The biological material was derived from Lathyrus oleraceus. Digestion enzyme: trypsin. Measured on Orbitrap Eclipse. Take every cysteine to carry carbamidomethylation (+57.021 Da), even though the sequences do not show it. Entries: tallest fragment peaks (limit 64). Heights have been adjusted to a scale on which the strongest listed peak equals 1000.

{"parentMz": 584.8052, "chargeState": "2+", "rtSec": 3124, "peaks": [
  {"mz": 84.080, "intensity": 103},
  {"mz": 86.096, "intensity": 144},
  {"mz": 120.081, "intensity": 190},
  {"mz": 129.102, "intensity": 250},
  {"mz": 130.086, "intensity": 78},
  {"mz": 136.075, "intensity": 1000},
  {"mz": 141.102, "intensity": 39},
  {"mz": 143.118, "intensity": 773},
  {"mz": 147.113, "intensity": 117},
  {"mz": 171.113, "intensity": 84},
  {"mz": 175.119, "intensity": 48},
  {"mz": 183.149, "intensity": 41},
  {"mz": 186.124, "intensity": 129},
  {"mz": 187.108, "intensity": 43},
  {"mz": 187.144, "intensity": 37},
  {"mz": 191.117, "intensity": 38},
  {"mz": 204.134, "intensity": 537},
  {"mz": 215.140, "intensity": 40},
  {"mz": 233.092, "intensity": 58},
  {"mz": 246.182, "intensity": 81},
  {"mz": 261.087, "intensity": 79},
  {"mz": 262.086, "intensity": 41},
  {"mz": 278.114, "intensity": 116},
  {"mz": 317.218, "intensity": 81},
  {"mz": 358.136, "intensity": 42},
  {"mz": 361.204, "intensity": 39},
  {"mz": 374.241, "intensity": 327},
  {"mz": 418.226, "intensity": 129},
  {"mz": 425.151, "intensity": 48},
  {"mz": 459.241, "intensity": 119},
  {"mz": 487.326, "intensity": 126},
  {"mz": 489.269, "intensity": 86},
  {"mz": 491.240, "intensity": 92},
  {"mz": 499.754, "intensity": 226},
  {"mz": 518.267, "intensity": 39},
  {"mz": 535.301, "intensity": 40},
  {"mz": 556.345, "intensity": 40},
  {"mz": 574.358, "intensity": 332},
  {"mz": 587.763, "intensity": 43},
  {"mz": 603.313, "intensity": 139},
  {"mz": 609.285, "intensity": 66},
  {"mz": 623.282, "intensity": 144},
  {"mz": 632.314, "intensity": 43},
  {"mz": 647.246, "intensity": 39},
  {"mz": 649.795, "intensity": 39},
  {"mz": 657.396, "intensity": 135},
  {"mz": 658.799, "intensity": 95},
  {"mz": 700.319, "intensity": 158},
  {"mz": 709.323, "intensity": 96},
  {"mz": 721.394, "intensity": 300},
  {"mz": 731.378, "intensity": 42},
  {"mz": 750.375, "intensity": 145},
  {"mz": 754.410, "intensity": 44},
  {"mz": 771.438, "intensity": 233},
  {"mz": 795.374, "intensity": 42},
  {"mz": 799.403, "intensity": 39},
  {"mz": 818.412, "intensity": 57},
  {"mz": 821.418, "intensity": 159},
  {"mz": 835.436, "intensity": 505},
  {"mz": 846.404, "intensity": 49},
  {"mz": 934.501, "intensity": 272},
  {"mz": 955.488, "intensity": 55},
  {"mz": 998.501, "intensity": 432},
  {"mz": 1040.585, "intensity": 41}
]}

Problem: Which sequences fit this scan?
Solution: GIYNM(ox)SLGIGK
ID confidence: confident, 99%
Alternatives: nothing close

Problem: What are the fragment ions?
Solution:
- imm(Y), 136.075
- a2, 143.118
- y2, 204.134
- y8, 835.436
- y9, 998.501
- y6, 574.358
- y4, 374.241
- y7, 721.394
- y9-CH4SO, 934.501
- y1-H2O, 129.102
- y8-CH4SO, 771.438
- y9++, 499.754
- imm(L/I), 86.096
- y7-CH4SO, 657.396
- y8++, 418.226
- y5, 487.326
- y1, 147.113
- int(YN), 278.114
- imm(K-NH3), 84.080
- y9-NH3++, 491.240
- b2, 171.113
- y3, 317.218
- y1-NH3, 130.086
- y8-NH3, 818.412
- int(YNM(ox)), 425.151
- y2-NH3, 187.108
- b7-CH4SO, 731.378
- b7, 795.374
- int(NM(ox)), 262.086
- y6-H2O, 556.345
- y7++, 361.204
Likely co-fragmented peptide: GKYDLDHNSSGAATVAFNAGDVK, 4+, precursor 585.03. Ions: b2 186.124, y2 246.182, y5 489.269, y6 603.313, y7 750.375, y8 821.418